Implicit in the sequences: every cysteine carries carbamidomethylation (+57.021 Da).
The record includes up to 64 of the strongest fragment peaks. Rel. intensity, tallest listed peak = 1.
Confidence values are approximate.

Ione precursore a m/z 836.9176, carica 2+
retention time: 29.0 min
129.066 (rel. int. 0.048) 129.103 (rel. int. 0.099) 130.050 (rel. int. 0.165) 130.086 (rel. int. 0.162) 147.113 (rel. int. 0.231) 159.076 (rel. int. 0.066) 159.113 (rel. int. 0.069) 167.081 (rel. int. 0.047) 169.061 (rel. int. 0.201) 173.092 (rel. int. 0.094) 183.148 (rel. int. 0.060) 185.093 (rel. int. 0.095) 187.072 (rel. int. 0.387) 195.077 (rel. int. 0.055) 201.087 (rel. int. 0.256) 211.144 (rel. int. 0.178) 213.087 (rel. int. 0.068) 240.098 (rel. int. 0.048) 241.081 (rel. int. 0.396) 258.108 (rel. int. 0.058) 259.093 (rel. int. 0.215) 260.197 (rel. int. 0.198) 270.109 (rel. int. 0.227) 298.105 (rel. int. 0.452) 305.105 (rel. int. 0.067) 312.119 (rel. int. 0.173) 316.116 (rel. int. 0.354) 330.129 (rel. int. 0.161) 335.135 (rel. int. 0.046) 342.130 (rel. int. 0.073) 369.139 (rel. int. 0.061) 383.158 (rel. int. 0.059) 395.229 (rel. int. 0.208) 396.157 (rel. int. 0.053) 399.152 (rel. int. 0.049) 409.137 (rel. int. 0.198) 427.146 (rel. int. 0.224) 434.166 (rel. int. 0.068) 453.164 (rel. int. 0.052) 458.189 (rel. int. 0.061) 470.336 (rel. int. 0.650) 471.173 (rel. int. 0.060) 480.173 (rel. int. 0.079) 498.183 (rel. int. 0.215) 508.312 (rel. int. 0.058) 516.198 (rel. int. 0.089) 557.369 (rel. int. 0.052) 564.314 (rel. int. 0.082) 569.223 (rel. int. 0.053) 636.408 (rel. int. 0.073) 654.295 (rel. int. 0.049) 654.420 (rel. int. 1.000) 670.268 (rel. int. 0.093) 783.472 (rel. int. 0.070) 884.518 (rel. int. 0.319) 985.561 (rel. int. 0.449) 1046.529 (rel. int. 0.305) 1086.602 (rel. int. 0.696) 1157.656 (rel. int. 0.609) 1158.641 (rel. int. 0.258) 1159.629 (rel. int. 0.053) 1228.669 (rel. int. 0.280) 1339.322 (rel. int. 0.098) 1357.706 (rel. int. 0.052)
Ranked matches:
#1 EGEEAATTTEPSPLIK (99%)
Chemical formula: C71H117N17O29
Calculated monoisotopic mass: 1671.8203 Da
Error: +0.2 ppm
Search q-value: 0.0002
Source protein: Tetratricopeptide SHNi-TPR domain-containing protein (SMACR_07816, A0A8S8ZRA2)
Residues: 237-252
Taxon: Sordaria macrospora
Measured neutral mass: 1671.821 Da
Order not shown by the fragments: E1-G2, P13-L14
Fragment annotation:
129.066 (rel. int. 0.048)(?) 129.103 (rel. int. 0.099)(y(1)-H2O) 130.050 (rel. int. 0.165)(?) 130.086 (rel. int. 0.162)(y(1)-NH3) 147.113 (rel. int. 0.231)(y(1)) 159.076 (rel. int. 0.066)(a(2)) 159.113 (rel. int. 0.069)(?) 167.081 (rel. int. 0.047)(internal PS-H2O) 169.061 (rel. int. 0.201)(b(2)-H2O) 173.092 (rel. int. 0.094)(internal AT) 183.148 (rel. int. 0.060)(internal PL-CO) 185.093 (rel. int. 0.095)(internal PS) 187.072 (rel. int. 0.387)(b(2)) 195.077 (rel. int. 0.055)(?) 201.087 (rel. int. 0.256)(internal EA) 211.144 (rel. int. 0.178)(internal PL) 213.087 (rel. int. 0.068)(?) 240.098 (rel. int. 0.048)(?) 241.081 (rel. int. 0.396)(internal EE-H2O) 258.108 (rel. int. 0.058)(?) 259.093 (rel. int. 0.215)(internal EE) 260.197 (rel. int. 0.198)(y(2)) 270.109 (rel. int. 0.227)(?) 298.105 (rel. int. 0.452)(b(3)-H2O) 305.105 (rel. int. 0.067)(?) 312.119 (rel. int. 0.173)(internal EEA-H2O) 316.116 (rel. int. 0.354)(b(3)) 330.129 (rel. int. 0.161)(internal EEA) 335.135 (rel. int. 0.046)(?) 342.130 (rel. int. 0.073)(?) 369.139 (rel. int. 0.061)(?) 383.158 (rel. int. 0.059)(?) 395.229 (rel. int. 0.208)(internal PSPL) 396.157 (rel. int. 0.053)(?) 399.152 (rel. int. 0.049)(?) 409.137 (rel. int. 0.198)(?) 427.146 (rel. int. 0.224)(b(4)-H2O) 434.166 (rel. int. 0.068)(?) 453.164 (rel. int. 0.052)(?) 458.189 (rel. int. 0.061)(?) 470.336 (rel. int. 0.650)(y(4)) 471.173 (rel. int. 0.060)(?) 480.173 (rel. int. 0.079)(?) 498.183 (rel. int. 0.215)(b(5)-H2O) 508.312 (rel. int. 0.058)(internal PSPLI) 516.198 (rel. int. 0.089)(b(5)) 557.369 (rel. int. 0.052)(y(5)) 564.314 (rel. int. 0.082)(?) 569.223 (rel. int. 0.053)(b(6)-H2O) 636.408 (rel. int. 0.073)(y(6)-H2O) 654.295 (rel. int. 0.049)(?) 654.420 (rel. int. 1.000)(y(6)) 670.268 (rel. int. 0.093)(b(7)-H2O) 783.472 (rel. int. 0.070)(y(7)) 884.518 (rel. int. 0.319)(y(8)) 985.561 (rel. int. 0.449)(y(9)) 1046.529 (rel. int. 0.305)(?) 1086.602 (rel. int. 0.696)(y(10)) 1157.656 (rel. int. 0.609)(y(11)) 1158.641 (rel. int. 0.258)(?) 1159.629 (rel. int. 0.053)(?) 1228.669 (rel. int. 0.280)(y(12)) 1339.322 (rel. int. 0.098)(?) 1357.706 (rel. int. 0.052)(y(13))

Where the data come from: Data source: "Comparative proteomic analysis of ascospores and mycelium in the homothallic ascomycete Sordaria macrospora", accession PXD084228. This one is from Sordaria macrospora. Conditions of this sample: genotype: wild type; medium: SWG medium. The proteins underwent trypsin digestion. The instrument in this experiment was Q Exactive HF; ions were fragmented by HCD.